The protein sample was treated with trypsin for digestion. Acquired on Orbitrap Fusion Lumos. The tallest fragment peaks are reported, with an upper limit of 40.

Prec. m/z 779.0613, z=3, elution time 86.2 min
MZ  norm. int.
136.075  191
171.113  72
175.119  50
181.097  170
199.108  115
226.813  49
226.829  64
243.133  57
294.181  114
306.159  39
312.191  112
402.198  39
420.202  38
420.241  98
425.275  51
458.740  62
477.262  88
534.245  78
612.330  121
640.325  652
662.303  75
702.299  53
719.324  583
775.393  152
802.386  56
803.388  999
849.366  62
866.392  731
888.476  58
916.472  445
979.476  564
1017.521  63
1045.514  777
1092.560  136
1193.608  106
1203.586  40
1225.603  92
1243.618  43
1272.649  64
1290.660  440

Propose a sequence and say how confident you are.
[TMTpro]-DGYYLEPTILFGQNNMR (99%)

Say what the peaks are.
y(1) 175.12 | y(2) 306.16 | y(3) 420.20 | y(4) 534.25 | y(5) 662.30 | y(6) 719.32 | y(7) 866.39 | y(8) 979.48 | y(9) 1092.56 | y(10) 1193.61 | y(11) 1290.66 | b(1) 420.24 | b(2) 477.26 | b(3) 640.33 | b(4) 803.39 | b(5) 916.47 | b(6) 1045.51 | b(8) 1243.62 | y(6)-NH3 702.30 | y(7)-NH3 849.37 | y(11)-H2O 1272.65 | b(8)-H2O 1225.60 | a(3) 612.33 | a(4) 775.39 | a(5) 888.48 | a(6) 1017.52 | internal PT-CO 171.11 | internal PT-H2O 181.10 | internal PT 199.11 | internal LE 243.13 | internal PTI-H2O 294.18 | internal PTI 312.19 | internal PTIL 425.28 | imm(Y) 136.08

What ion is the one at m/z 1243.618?
Ion: b(8). m/z: 1243.618. Corresponds to the first 8 residues (DGYYLEPT), charge 1+.

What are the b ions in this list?
b1, b2, b3, b4, b5, b6 and b8.